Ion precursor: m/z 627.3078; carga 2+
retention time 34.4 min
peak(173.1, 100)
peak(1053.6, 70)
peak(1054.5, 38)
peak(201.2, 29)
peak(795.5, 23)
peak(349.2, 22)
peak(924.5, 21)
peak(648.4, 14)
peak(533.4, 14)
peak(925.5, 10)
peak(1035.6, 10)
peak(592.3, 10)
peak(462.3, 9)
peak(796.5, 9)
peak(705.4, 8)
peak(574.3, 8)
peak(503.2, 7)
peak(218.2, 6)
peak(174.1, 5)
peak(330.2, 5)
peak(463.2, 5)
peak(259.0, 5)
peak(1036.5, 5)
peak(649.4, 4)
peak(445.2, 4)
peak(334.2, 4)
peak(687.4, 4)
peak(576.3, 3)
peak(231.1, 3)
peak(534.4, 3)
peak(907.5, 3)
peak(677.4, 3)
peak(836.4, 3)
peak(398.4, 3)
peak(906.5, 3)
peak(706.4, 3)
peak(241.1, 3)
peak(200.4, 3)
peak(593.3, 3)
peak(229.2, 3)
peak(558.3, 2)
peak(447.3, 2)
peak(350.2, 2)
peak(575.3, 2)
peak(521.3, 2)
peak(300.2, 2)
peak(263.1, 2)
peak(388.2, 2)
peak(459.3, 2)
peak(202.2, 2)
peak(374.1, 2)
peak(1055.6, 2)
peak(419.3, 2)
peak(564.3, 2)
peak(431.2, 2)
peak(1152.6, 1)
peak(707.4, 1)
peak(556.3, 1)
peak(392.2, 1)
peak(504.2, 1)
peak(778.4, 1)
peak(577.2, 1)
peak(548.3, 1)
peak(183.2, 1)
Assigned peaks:
a2+ 173.1
y9+ 1053.6
y9+ 13C 1054.5
b2+ 201.2
y7+ 795.5
y3+ 349.2
y8+ 924.5
y6+ 648.4
y5+ 533.4
y8+ 13C 925.5
y9-H2O+ 1035.6
y4+ 462.3
y7+ 13C 796.5
y2+ 218.2
b3+ 330.2
y6+ 13C 649.4
y4-NH3+ 445.2
y5+ 13C 534.4
y8-NH3+ 907.5
y7++ 398.4
y8-H2O+ 906.5
y3+ 13C 350.2
b4+ 459.3
b2-H2O+ 183.2
Top hit: TVEEFDAIMAK
Reliability: 99%
Elemental formula: C55H88N12O19S | Mass error: +0.1 ppm | Matched intensity: 77% | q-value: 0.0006 | Neutral mass: 1252.601 Da

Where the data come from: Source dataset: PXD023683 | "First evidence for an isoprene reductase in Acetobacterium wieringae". Conditions of this sample: organism: enrichment culture (Acetobacterium wieringae and Comamonas sp.); material: cells; medium: H2/bicarbonate minimal medium; treatment: isoprene; time: 10 days. Proteins were cut into peptides with trypsin. Precursors were fragmented using HCD; instrument: Orbitrap Fusion Lumos. Fragment tolerance: 0.5 m/z.